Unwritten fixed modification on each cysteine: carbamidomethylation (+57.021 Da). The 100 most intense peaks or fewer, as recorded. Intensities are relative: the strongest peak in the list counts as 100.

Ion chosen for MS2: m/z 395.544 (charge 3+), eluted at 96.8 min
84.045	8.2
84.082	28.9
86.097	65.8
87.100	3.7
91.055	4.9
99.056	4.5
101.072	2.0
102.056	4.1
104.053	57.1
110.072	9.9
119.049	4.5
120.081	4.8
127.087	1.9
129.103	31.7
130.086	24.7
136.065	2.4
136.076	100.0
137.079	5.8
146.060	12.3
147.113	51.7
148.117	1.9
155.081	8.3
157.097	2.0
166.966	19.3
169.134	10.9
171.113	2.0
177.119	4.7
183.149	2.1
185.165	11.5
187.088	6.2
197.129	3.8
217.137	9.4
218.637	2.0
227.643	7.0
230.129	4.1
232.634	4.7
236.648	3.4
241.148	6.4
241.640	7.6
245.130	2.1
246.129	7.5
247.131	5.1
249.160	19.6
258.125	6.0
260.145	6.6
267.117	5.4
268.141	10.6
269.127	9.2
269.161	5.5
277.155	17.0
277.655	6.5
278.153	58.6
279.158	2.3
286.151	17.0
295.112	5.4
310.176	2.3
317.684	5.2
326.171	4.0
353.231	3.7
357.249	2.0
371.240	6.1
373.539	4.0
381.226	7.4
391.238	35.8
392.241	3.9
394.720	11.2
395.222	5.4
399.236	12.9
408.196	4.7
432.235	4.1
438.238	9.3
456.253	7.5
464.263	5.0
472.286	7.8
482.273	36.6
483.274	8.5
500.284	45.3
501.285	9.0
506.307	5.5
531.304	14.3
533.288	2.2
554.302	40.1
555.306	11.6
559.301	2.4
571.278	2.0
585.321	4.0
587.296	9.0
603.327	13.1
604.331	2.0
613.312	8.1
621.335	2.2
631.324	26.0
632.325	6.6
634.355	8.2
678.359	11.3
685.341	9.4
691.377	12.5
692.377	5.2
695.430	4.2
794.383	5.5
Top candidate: ERITMYLMK
Confidence: confident
PTMs: none | Formula: C52H89N13O14S2 | Calculated monoisotopic mass: 1183.6093 Da | Protein match: Sulfide:quinone oxidoreductase, mitochondrial (Sqor, Q9R112) | Residues: 410-418 | Species: Mus musculus
Peak identities: 84.045 -> immonium E-H2O | 84.082 -> immonium K-NH3 | 86.097 -> immonium L/I | 87.100 -> immonium L/I iso1 | 102.056 -> a1 | 104.053 -> immonium M | 129.103 -> y1-H2O | 130.086 -> y1-NH3 | 136.076 -> immonium Y | 137.079 -> immonium Y iso1 | 147.113 -> y1 | 148.117 -> y1 iso1 | 217.137 -> int LM-CO | 241.640 -> b4-H2O^2 | 245.130 -> int LM | 249.160 -> int YL-CO | 260.145 -> y2-H2O | 267.117 -> int MY-CO | 268.141 -> b2-H2O | 269.127 -> b2-NH3 | 277.155 -> int YL | 278.153 -> y2 | 279.158 -> y2 iso1 | 286.151 -> b2 | 295.112 -> int MY | 371.240 -> a3 | 381.226 -> b3-H2O | 391.238 -> y3 | 392.241 -> y3 iso1 | 399.236 -> b3 | 408.196 -> int MYL | 472.286 -> a4 | 482.273 -> b4-H2O | 483.274 -> b4-H2O iso1 | 500.284 -> b4 | 501.285 -> b4 iso1 | 554.302 -> y4 | 555.306 -> y4 iso1 | 603.327 -> a5 | 604.331 -> a5 iso1 | 613.312 -> b5-H2O | 631.324 -> b5 | 632.325 -> b5 iso1 | 685.341 -> y5 | 794.383 -> b6

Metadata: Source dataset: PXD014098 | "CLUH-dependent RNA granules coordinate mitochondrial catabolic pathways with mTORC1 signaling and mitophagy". The sample was taken from Mus musculus. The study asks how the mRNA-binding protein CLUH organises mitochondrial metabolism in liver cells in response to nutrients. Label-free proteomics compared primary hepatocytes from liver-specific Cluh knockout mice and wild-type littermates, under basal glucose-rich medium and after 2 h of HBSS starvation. Experimental condition: material: primary hepatocytes; genotype: liver-specific Cluh knockout. The peptides result from digestion with trypsin. Acquisition details: instrument Q Exactive, fragmentation HCD.